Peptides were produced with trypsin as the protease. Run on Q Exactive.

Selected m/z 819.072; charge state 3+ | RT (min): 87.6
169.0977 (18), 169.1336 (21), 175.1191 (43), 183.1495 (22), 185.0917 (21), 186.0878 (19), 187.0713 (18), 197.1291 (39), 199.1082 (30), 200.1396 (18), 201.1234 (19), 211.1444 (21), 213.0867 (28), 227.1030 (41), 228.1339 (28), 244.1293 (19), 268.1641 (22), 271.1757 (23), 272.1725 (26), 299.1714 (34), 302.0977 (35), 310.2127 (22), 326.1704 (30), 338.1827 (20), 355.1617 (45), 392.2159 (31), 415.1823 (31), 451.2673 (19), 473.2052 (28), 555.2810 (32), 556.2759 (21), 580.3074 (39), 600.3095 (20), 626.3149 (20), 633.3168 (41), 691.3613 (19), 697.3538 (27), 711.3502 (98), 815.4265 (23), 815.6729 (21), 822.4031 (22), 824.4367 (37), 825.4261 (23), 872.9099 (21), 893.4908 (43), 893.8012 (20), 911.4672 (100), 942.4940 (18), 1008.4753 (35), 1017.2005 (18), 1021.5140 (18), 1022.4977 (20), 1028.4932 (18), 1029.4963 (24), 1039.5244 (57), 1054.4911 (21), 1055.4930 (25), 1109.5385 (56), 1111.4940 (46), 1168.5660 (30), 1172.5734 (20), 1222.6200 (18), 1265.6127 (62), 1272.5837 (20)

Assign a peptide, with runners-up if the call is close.
  ETLM[Oxidation]LDKLETPEQSIMEIYR	99%

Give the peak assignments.
175.1191 [y1], 213.0867 [b2-H2O], 326.1704 [b3-H2O], 338.1827 [y2], 355.1617 [int(PEQ)], 451.2673 [y3], 473.2052 [b4-H2O], 555.2810 [int(PEQSI)], 580.3074 [y4], 633.3168 [y10++], 711.3502 [y5], 824.4367 [y6], 911.4672 [y7], 942.4940 [b8-H2O], 1021.5140 [y8-H2O], 1022.4977 [y8-NH3], 1039.5244 [y8], 1168.5660 [y9], 1265.6127 [y10]

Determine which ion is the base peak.
At m/z 911.4672: y7, corresponding to the last 7 residues (SIMEIYR), charge 1+.